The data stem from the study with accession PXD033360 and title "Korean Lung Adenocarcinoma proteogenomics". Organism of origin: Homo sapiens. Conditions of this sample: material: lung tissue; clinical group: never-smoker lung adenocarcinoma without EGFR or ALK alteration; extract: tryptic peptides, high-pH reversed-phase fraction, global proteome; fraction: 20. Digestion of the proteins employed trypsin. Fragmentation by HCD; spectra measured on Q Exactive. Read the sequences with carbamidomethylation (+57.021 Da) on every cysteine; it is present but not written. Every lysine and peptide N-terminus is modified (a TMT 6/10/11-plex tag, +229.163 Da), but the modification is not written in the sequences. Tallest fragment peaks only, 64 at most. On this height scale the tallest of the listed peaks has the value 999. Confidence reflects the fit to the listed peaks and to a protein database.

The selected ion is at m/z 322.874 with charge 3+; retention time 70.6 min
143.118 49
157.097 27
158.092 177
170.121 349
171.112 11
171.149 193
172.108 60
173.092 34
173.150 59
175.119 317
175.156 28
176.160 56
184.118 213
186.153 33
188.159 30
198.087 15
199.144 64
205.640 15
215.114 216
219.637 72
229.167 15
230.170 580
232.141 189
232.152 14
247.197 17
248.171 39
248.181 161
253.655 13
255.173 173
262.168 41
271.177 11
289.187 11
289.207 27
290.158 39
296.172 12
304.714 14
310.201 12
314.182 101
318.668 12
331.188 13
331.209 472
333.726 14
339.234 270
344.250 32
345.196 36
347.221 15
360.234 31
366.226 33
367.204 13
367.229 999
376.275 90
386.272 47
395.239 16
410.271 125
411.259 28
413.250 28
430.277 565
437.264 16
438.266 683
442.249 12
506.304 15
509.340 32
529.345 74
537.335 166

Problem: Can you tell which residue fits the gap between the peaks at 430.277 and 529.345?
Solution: It works out to 99.068, which fits valine (V) (residue mass 99.068).

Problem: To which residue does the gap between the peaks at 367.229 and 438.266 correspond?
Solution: The spacing comes out at 71.037. That corresponds to alanine (A), residue mass 71.037.

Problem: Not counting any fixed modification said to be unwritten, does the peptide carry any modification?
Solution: Modifications to report: none.

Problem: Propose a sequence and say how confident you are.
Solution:
1) HAVVVGR (confidence 99%)

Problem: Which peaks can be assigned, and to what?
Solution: y1 (175.119), y2 (232.141), y3 (331.209), y4 (430.277), y5 (529.345), b1 (367.229), b1++ (184.118), b2 (438.266), b2++ (219.637), b3 (537.335), y1-NH3 (158.092), y2-NH3 (215.114), y3-NH3 (314.182), y4-NH3 (413.250), a1 (339.234), a2 (410.271), a3 (509.340), internal-AV-CO (143.118), internal-VG (157.097), internal-AV (171.112), internal-VV-CO (171.149), internal-VV (199.144), whole tag (230.170)